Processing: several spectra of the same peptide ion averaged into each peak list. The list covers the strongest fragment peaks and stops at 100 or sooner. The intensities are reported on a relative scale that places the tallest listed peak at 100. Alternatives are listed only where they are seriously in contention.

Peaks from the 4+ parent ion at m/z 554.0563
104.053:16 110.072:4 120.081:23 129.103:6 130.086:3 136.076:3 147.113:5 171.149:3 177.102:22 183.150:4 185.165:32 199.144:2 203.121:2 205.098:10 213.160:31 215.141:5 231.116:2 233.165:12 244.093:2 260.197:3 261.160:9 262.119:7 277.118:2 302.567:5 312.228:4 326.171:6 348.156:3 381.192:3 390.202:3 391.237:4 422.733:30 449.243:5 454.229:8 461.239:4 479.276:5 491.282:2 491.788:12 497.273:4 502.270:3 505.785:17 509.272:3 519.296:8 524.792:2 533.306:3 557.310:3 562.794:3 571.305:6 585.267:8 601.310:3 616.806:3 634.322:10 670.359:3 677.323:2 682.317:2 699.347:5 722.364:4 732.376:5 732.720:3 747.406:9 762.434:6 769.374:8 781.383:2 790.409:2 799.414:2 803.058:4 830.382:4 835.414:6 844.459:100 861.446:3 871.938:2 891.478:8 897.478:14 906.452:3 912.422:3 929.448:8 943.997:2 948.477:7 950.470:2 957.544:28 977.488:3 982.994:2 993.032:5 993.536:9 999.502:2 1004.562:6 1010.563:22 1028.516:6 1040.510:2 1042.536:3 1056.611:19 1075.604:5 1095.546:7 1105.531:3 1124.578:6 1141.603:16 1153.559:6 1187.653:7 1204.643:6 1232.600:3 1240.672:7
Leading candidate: VLVNDKGGNLM(+15.99)VLPLDQMLK (prob. 0.99)
Mods: oxidation on M11
Theoretical neutral mass: 2212.1959 Da
Intensity explained: 53%
Backbone bonds with an ion: 13 of 19
Taxon: Escherichia coli
Assigned peaks: 147.113 (y1), 260.197 (y2), 391.237 (y3), 519.296 (y4), 634.322 (y5), 747.406 (y6), 844.459 (y7), 422.733 (y7^2), 957.544 (y8), 479.276 (y8^2), 1056.611 (y9), 213.160 (b2), 312.228 (b3), 897.478 (b9), 449.243 (b9^2), 1010.563 (b10), 505.785 (b10^2), 129.103 (y1-18), 130.086 (y1-17), 502.270 (y4-17), 993.536 (b10-17), 497.273 (b10-17^2), 185.165 (a2), 244.093 (internal DQ), 326.171 (internal PLD), 454.229 (internal PLDQ), 585.267 (internal PLDQM), 104.053 (Imm-M)

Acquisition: The material is from Escherichia coli. The technique used to fragment the peptides was HCD.